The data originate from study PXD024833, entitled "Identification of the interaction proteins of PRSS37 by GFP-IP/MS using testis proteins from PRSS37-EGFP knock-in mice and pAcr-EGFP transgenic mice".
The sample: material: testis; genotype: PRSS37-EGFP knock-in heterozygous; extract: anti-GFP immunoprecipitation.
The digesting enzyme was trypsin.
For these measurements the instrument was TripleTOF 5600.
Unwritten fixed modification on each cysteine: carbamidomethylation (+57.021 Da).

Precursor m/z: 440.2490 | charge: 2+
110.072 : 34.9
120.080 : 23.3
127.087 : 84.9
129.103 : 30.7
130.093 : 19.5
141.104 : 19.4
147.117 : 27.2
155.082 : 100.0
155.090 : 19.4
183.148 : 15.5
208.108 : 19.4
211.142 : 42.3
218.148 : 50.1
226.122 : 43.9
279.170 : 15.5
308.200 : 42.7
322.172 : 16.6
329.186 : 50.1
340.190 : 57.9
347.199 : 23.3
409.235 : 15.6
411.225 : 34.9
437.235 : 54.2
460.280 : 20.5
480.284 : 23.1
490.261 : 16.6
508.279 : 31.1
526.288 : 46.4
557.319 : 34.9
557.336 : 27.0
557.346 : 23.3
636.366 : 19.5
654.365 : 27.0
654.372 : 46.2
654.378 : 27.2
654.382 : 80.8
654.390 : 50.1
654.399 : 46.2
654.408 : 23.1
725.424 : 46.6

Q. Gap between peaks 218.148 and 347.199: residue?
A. It works out to 129.051, which fits glutamate (E) (residue mass 129.043).

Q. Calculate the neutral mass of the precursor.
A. A neutral mass of 878.483 Da follows from (m/z − 1.00728) × 2.

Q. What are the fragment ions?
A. 147.117 y1 +K | 218.148 y2 +A | 347.199 y3 +E | 460.280 y4 +L | 557.336 y5 +P | 279.170 y5(2+) | 654.382 y6 +P | 725.424 y7 +A | 155.082 b2 +GP | 226.122 b3 +A | 129.103 y1-18 | 329.186 y3-18 | 636.366 y6-18 | 208.108 b3-18 | 127.087 a2 | 308.200 int PPL | 340.190 int PLE | 411.225 int PLEA | 508.279 int PPLEA

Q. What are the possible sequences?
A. GPAPPLEAK
Confidence: 99%
Close rivals: none found

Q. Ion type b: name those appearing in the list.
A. b2 and b3.

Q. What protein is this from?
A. Intraflagellar transport protein 88 homolog (Ift88, Q61371), residues 120 to 128.